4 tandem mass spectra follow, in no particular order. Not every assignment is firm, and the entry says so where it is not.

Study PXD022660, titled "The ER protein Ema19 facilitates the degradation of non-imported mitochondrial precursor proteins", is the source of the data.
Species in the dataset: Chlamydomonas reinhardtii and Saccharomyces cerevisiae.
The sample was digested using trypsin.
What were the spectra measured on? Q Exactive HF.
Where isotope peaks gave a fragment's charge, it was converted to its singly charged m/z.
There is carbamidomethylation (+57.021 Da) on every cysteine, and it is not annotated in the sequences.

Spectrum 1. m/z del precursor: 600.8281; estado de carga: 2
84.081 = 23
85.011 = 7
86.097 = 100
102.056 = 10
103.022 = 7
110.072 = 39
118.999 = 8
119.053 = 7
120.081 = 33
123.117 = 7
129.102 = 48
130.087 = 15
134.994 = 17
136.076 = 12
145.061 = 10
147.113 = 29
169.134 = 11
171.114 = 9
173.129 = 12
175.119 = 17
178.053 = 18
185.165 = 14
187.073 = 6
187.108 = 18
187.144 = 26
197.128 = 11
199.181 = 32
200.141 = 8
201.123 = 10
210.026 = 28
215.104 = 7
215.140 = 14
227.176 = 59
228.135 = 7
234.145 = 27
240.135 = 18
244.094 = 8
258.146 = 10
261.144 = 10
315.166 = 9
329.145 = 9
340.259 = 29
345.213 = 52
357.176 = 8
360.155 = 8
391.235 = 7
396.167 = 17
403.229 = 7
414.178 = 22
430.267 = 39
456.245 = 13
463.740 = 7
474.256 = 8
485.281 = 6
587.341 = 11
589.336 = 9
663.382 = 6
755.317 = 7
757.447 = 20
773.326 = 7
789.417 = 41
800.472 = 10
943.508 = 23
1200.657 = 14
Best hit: [+43.0058]-TLGEGILEPTK
Confidence: probable, 90%
PTMs: carbamylation on the N-terminus | Molecular formula: C52H89N13O19 | Explained intensity: 36% | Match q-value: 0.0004 | Measured neutral mass: 1199.642 Da | Order not shown by the fragments: G5-I6, P9-T10
Identified fragments: imm K-NH3 84.08; imm L/I 86.10; imm E 102.06; y1-H2O 129.10; y1-NH3 130.09; b1 145.06; y1 147.11; b2-H2O 240.14; GEG internal 244.09; b2 258.15; b3 315.17; y3 345.21; LGEG internal 357.18; y4-H2O 456.25; y4 474.26; y5 587.34; y7 757.45; y9 943.51

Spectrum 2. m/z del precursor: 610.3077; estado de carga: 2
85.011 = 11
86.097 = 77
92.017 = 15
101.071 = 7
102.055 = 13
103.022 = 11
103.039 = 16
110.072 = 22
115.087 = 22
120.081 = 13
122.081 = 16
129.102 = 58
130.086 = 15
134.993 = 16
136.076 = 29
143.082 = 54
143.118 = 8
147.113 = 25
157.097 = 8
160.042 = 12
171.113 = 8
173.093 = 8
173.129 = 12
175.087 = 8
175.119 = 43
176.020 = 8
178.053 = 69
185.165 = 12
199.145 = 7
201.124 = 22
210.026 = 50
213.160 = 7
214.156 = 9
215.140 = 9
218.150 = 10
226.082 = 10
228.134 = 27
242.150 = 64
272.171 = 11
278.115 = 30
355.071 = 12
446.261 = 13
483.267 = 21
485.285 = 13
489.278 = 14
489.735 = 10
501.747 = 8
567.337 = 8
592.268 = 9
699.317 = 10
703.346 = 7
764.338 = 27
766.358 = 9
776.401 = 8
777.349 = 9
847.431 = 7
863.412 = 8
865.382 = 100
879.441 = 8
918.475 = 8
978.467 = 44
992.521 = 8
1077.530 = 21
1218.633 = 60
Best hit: [+43.0058]-VVITCDEGKR
Confidence: probable, 85%
Could also be: something else (unlikely, 15%)
PTMs: carbamylation on the N-terminus | Molecular formula: C49H86N16O18S | Explained intensity: 38% | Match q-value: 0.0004 | Measured neutral mass: 1218.601 Da | Order not shown by the fragments: C5-D6, E7-K9
Identified fragments: imm L/I 86.10; imm E 102.06; a1 115.09; b1 143.08; y1 175.12; a2 214.16; b2 242.15; y4 489.28; y8++ 489.74; y6 764.34; y7 865.38; y8 978.47; y9 1077.53

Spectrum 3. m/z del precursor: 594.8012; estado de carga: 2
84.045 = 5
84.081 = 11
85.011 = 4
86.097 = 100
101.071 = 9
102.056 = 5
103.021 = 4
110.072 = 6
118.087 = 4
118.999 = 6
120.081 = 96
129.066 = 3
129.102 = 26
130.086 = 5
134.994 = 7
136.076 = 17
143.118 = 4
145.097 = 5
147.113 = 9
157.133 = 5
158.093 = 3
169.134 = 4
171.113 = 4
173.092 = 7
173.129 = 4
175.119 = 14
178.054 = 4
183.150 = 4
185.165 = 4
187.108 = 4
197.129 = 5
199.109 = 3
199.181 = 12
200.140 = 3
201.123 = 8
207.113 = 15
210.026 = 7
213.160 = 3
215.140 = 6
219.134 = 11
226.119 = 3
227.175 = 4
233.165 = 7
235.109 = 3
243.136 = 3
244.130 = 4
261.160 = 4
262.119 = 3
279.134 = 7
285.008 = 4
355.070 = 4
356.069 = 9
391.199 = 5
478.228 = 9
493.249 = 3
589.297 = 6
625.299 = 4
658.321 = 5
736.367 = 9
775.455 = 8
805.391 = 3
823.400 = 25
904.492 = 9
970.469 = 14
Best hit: SFKDPTFFLS
Confidence: possible, 55%
Could also be: something else (possible, 45%)
Measured neutral mass: 1187.588 Da
Identified fragments: imm K-NH3 84.08; imm L/I 86.10; imm F 120.08; PT-CO internal 171.11; PT internal 199.11; y2-H2O 201.12; a2 207.11; y2 219.13; FL-CO internal 233.17; b2 235.11; KD internal 244.13; FL internal 261.16; b5-H2O++ 279.13; FKD internal 391.20; b4 478.23; b6-H2O 658.32; b7-H2O 805.39; b7 823.40; b8 970.47

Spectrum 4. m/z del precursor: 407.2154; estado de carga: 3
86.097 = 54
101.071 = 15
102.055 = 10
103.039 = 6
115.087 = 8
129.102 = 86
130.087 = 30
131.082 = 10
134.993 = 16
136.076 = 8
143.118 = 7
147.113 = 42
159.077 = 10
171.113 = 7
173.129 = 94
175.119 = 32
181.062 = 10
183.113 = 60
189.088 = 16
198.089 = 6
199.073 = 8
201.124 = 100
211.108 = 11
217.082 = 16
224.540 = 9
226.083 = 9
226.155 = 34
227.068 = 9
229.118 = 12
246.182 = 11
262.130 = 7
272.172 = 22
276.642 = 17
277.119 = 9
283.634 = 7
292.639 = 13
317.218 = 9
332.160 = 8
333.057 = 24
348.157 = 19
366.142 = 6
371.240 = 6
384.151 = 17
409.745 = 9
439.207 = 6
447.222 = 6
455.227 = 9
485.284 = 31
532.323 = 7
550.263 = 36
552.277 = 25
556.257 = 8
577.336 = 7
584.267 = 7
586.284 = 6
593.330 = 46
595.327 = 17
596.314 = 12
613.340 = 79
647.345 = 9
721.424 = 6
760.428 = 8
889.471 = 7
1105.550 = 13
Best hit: QDASPKP[+15.9949]YAVK
Confidence: likely, 70%
Could also be: something else (unlikely, 30%)
Measured neutral mass: 1218.624 Da
Identified fragments: a1 101.07; y1-H2O 129.10; y1-NH3 130.09; imm Y 136.08; y1 147.11; b2-H2O 226.08; b2-NH3 227.07; y2 246.18; y3 317.22; b4-H2O 384.15; y7++ 409.75; y5 593.33; y6 721.42